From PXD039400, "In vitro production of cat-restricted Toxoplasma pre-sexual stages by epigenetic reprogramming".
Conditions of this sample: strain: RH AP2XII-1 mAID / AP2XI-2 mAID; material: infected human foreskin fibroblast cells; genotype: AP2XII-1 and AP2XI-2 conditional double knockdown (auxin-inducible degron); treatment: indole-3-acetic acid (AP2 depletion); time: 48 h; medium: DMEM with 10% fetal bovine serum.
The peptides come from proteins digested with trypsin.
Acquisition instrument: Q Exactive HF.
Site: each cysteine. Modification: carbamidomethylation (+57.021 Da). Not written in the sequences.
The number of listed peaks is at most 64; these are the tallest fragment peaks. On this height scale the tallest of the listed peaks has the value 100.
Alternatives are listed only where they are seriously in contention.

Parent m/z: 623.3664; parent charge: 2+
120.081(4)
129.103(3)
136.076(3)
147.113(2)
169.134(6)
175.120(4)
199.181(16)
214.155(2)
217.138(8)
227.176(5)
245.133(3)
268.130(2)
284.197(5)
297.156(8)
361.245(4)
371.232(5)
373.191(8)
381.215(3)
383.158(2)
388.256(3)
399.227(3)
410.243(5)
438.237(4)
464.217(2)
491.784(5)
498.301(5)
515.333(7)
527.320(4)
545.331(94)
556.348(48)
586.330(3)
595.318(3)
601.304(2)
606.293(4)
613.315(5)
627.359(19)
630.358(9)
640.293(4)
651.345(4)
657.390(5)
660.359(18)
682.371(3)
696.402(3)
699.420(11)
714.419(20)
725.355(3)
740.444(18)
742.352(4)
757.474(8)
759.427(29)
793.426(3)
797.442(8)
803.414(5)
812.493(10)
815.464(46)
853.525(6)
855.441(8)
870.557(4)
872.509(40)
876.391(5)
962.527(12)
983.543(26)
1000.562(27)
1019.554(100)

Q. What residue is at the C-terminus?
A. It is lysine (K).

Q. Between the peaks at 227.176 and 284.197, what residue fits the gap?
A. Peak-to-peak difference 57.021; matches glycine (G), residue mass 57.021.

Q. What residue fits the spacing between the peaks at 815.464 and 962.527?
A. Between the peaks lies a gap of 147.063, matching phenylalanine (F), for which the residue mass is 147.068.

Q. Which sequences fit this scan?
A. LIGFTGTPAQIK
Confidence: 0.99

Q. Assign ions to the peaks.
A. 1019.55 = y10, 556.35 = y5, 815.46 = y8, 714.42 = y7, 199.18 = a2, 962.53 = y9, 297.16 = int. PAQ, 371.23 = y3-NH3, 284.20 = b3, 657.39 = y6, 227.18 = b2, 410.24 = int. PAQI, 120.08 = imm F, 696.40 = y7-H2O, 388.26 = y3, 399.23 = y8-H2O 2+, 129.10 = y1-H2O, 147.11 = y1

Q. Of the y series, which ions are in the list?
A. y1, y3, y5, y6, y7, y8, y9 and y10.

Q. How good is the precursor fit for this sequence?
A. Taking 623.3637 as the calculated m/z, the error equals +4.3 ppm.